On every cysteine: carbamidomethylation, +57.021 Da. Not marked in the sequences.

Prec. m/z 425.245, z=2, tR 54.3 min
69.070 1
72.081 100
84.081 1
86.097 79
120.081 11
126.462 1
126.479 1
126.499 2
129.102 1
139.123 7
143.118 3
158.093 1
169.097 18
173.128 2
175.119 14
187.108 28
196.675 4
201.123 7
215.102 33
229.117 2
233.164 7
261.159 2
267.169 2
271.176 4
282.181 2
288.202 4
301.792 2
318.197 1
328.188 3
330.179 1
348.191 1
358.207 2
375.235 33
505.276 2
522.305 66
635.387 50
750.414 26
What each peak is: imm V 72.081, imm L/I 86.097, imm F 120.081, y1-NH3 158.093, int(SI-CO) 173.128, y1 175.119, a2 187.108, int(SI) 201.123, b2 215.102, int(DI) 229.117, int(IF-CO) 233.164, int(IF) 261.159, y2-NH3 271.176, y2 288.202, y5 2+ 318.197, b3 328.188, int(IFS-H2O) 330.179, int(IFS) 348.191, y3-NH3 358.207, y3 375.235, y4-NH3 505.276, y4 522.305, y5 635.387, y6 750.414
Top candidate: VDIFSIR - 0.50; VDLFSLR - 0.50
I/L variants: identical fragment masses.
Measured neutral mass: 848.475 Da

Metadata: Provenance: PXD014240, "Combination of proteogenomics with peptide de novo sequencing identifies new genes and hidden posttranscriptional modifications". The specimen is from Sordaria macrospora. Recorded for this sample: strain: R19027 (wild type); genotype: wild type; genome: PRJNA391581; material: mycelium; time: 7 days; medium: BMM liquid medium; method: trypsin digestion, pH 8. Proteins were proteolysed with trypsin.